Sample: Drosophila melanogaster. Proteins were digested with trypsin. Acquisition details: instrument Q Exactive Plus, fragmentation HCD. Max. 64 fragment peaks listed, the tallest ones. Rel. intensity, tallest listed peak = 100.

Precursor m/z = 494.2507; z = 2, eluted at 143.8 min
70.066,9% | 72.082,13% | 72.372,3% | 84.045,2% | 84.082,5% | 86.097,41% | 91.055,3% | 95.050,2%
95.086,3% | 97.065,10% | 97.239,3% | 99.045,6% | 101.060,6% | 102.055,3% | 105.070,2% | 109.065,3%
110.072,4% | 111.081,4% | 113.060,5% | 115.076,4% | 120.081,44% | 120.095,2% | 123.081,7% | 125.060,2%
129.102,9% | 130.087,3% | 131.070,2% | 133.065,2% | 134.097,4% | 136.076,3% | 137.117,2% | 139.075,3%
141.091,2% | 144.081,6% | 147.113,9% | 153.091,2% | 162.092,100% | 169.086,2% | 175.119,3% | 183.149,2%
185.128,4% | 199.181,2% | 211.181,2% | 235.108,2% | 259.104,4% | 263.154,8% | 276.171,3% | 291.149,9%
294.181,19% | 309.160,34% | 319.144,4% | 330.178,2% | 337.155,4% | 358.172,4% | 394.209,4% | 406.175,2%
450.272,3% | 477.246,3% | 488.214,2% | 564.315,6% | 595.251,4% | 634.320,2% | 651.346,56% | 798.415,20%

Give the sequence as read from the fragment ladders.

The neutral mass is 986.487 Da for the 2+ precursor at m/z 494.2507.

y series (read from the C-terminus; start 19.018, water plus a proton):
y1 147.113: +128.095 = K
y2 294.181: +147.068 = F
y? 450.272: +156.091 = possibly R, or G + V (order not shown)
y? 564.315: +114.043 = N
y? 651.346: +87.031 = S
y? 798.415: +147.069 = F
Going from the last y ion to the whole peptide (MH+): 189.08 = F with the terminal +42.01

For the b series, read from the N-terminus and start from a proton (1.007):
b? 337.155: +336.148 = unidentified residues
b? 595.251: +258.096 = a mass that would fit E + E
Delta (MH+ - H2O - last b): 374.23 = unidentified residues

Between the cleavages of b 595.251 and y 450.272, by the precursor mass: 57.02 = G
Between the cleavages of b 595.251 and y 294.181, by the precursor mass: 99.07 = V

The peptide [Acetyl]-FFSNGVFK is the match, with a theoretical mass of 986.486 Da.

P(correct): 0.85
Fragment matches: 72.082 = Imm-V; 84.082 = Imm-K-NH3; 120.081 = Imm-F; 129.102 = y1-H2O; 130.087 = y1-NH3; 147.113 = y1; 162.092 = a1; 235.108 = int(FS); 259.104 = int(SNG); 276.171 = y2-H2O; 294.181 = y2; 309.160 = a2; 319.144 = b2-H2O; 337.155 = b2; 358.172 = int(SNGV); 406.175 = b3-H2O; 450.272 = y4; 564.315 = y5; 595.251 = b5; 634.320 = y6-NH3; 651.346 = y6; 798.415 = y7